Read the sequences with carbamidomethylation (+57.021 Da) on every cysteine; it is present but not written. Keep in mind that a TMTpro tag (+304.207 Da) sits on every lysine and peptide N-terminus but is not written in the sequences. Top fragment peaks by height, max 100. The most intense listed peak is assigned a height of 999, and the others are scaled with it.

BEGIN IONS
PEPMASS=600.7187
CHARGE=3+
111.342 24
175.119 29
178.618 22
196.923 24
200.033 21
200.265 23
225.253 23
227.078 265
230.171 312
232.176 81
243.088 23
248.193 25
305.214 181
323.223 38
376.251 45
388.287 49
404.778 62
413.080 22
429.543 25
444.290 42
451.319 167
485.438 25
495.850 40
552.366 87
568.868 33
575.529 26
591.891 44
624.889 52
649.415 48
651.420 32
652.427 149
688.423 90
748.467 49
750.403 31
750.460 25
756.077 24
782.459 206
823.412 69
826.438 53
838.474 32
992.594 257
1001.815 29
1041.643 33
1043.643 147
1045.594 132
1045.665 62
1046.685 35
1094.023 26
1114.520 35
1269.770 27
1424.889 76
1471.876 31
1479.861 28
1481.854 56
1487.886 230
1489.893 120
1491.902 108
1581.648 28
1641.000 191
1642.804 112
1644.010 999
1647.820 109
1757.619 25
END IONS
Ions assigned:
451.319	y1 +K
552.366	y2 +T
782.459	y4 +TE
992.594	y6 +PI
1424.889	y7 +K
376.251	b1 +A
404.778	b2^2+ +K
624.889	b6^2+
305.214	cleaved tag
Putative peptide: AKPITETK
Confidence: 95%
Other possibilities: none
Calculated monoisotopic mass: 1799.1338 Da; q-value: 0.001; Residues whose order the peaks leave open: P3-I4, T5-E6

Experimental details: In terms of species, the sample is from Rattus norvegicus. Sample details: material: primary neurons. The proteins had been digested by trypsin. Which instrument? Orbitrap Exploris 480. Peaks come from MaxQuant's processed lists, in which most multiply charged fragments are given as 1+.